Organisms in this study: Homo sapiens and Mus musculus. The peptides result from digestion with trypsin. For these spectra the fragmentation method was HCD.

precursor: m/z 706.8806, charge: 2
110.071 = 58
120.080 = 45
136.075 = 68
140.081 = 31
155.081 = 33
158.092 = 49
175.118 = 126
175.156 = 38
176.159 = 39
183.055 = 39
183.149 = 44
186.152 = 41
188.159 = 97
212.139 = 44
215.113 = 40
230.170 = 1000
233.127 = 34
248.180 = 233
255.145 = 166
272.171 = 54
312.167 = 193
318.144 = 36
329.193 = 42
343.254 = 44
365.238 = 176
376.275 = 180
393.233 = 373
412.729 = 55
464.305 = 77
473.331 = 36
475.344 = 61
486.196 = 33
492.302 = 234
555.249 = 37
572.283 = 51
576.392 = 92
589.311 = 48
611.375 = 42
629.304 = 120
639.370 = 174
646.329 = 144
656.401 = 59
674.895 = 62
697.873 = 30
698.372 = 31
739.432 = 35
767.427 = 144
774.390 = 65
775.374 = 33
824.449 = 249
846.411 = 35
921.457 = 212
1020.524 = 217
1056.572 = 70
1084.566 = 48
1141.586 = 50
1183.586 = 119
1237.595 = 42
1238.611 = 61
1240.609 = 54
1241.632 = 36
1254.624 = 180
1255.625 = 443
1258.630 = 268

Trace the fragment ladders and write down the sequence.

With a charge of 2+, the precursor at m/z 706.8806 amounts to 1411.747 Da as a neutral molecule.

Here is the y series, read from the C-terminus and starting from water plus a proton (19.018):
y1 175.118: +156.100 = R
y2 272.171: +97.053 = P
y3 329.193: +57.022 = G
y5 589.311: +260.118 = a gap consistent with L/I + M(+15.99), or P + Y
y6 646.329: +57.018 = G
y7 774.390: +128.061 = Q
y8 921.457: +147.067 = F
y9 1020.524: +99.067 = V
Intact peptide (MH+) less the final y ion: 392.23 = Y with the terminal +229.16

b series, N-terminal end first, starting from the mass of a proton (1.007):
b1 393.233: +392.226 = Y with the terminal +229.16
b2 492.302: +99.069 = V
b3 639.370: +147.068 = F
b4 767.427: +128.057 = Q
b5 824.449: +57.022 = G
b7 1084.566: +260.117 = a gap consistent with L/I + M(+15.99), or P + Y
b8 1141.586: +57.020 = G
Subtract the last b ion from the whole peptide (MH+, less water): 253.16 = a gap consistent with P + R

Partial sequence: (tmt)-YVFQG<gap 260.117>GPR.

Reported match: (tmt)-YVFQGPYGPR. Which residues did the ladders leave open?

PY weighs 260.116, for the gap of 260.117.
Calculated mass 1411.745 Da; observed 1411.747 Da.

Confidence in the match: 99%
Marked peaks:
120.080 → imm(F)
136.075 → imm(Y)
155.081 → internal-GP
158.092 → y1-NH3
175.118 → y1
230.170 → intact tag
255.145 → y2-NH3
272.171 → y2
312.167 → y3-NH3
318.144 → internal-GPY
329.193 → y3
365.238 → a1
393.233 → b1
464.305 → a2
492.302 → b2
572.283 → y5-NH3
589.311 → y5
611.375 → a3
629.304 → y6-NH3
639.370 → b3
646.329 → y6
697.873 → precursor-H2O²⁺
698.372 → precursor-NH3²⁺
739.432 → a4
767.427 → b4
774.390 → y7
824.449 → b5
921.457 → y8
1020.524 → y9
1056.572 → a7
1084.566 → b7
1141.586 → b8